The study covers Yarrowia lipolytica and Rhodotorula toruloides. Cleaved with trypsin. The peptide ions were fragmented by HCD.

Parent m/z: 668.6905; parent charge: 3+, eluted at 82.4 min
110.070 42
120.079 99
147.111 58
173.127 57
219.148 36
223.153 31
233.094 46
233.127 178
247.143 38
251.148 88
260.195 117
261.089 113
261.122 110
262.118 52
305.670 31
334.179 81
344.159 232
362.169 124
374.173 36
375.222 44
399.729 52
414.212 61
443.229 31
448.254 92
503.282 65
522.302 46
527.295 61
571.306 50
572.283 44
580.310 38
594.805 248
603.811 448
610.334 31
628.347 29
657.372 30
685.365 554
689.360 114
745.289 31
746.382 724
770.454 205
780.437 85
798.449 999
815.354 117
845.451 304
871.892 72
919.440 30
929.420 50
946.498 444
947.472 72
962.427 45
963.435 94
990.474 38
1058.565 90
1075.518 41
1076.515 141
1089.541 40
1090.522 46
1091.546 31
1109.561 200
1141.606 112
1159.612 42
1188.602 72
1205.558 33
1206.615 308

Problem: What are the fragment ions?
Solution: 147.111 y1+ +K, 260.195 y2+ +L, 375.222 y3+ +D, 503.282 y4+ +Q, 689.360 y5+ +W, 746.382 y6+ +G, 845.451 y7+ +V, 946.498 y8+ +T, 1109.561 y9+ +Y, 1206.615 y10+ +P, 603.811 y10++, 251.148 b2+ +HL, 414.212 b3+ +Y, 527.295 b4+ +I, 628.347 b5+ +T, 685.365 b6+ +G, 798.449 b7+ +L, 399.729 b7++, 448.254 b8++ +P, 1058.565 b9+ +Y, 1159.612 b10+ +T, 580.310 b10++, 1091.546 y9-H2O+, 1188.602 y10-H2O+, 594.805 y10-H2O++, 610.334 b5-H2O+, 305.670 b5-H2O++, 334.179 b6-H2O++, 780.437 b7-H2O+, 1141.606 b10-H2O+, 571.306 b10-H2O++, 223.153 a2+, 657.372 a6+, 770.454 a7+, 233.127 internal-PY-CO, 261.122 internal-PY, 344.159 internal-PYT-H2O, 362.169 internal-PYT, 110.070 immonium H

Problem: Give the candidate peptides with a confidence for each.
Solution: HLYITGLPYTVGWQDLK, probability 99%

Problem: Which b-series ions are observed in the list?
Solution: b2, b3, b4, b5, b6, b7, b8, b9 and b10.

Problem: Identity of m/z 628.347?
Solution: The signal at m/z 628.347 corresponds to b5+, namely the first 5 residues (HLYIT), charge 1+.

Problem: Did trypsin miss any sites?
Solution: No.

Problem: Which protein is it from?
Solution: RRM domain-containing protein (AAT19DRAFT_12053, A0A2T0AF58, Rhodotorula toruloides), residues 255 to 271; it is shared, with other genes numbering 3.